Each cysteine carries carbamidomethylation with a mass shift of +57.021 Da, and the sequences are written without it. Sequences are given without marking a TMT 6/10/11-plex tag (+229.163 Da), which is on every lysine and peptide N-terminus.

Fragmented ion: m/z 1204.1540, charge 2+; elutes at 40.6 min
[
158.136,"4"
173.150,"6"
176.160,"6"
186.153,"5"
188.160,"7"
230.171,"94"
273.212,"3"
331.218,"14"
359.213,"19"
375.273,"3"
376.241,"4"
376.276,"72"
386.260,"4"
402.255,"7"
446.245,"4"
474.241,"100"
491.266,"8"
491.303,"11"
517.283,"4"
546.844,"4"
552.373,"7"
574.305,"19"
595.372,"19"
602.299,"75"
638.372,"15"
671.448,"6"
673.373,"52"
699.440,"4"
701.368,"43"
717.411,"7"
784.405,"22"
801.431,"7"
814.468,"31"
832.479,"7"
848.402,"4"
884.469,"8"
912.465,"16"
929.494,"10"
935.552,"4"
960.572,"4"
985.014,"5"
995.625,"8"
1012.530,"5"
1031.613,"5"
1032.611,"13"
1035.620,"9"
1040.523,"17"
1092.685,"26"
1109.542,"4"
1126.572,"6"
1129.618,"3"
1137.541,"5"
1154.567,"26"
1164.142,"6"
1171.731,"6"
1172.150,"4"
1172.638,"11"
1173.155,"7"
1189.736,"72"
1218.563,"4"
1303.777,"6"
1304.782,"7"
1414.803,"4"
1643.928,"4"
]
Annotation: 376.276 (y1 +K), 491.303 (y2 +D), 638.372 (y3 +F), 995.625 (y4 +K), 1092.685 (y5 +P), 1189.736 (y6 +P), 1303.777 (y7 +N), 359.213 (b1 +E), 474.241 (b2 +D), 602.299 (b3 +Q), 701.368 (b4 +V), 848.402 (b5 +M(+15.99)), 1218.563 (b8 +QQN), 1171.731 (y6-H2O), 1414.803 (y8-NH3), 784.405 (b5-CH4SO), 912.465 (b6-CH4SO), 1040.523 (b7-CH4SO), 1154.567 (b8-CH4SO), 331.218 (a1), 446.245 (a2), 574.305 (a3), 673.373 (a4), 1172.150 (parent-CH4SO²⁺), 552.373 (int(PPK)), 699.440 (int(PPKF)), 717.411 (int(PKFD)), 814.468 (int(PPKFD)), 230.171 (cleaved tag), 1304.782 (y7+i)
Leading candidate: EDQVM(+15.99)QQNPPKFDK
Conf.: confident
Intensity explained: 79%
Observed mass: 2406.293 Da

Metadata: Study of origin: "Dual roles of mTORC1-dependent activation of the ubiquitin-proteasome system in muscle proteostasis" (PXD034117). The sample was prepared from Mus musculus. Sample conditions: material: skeletal muscle. Proteins were digested with trypsin. Run on Q Exactive HF.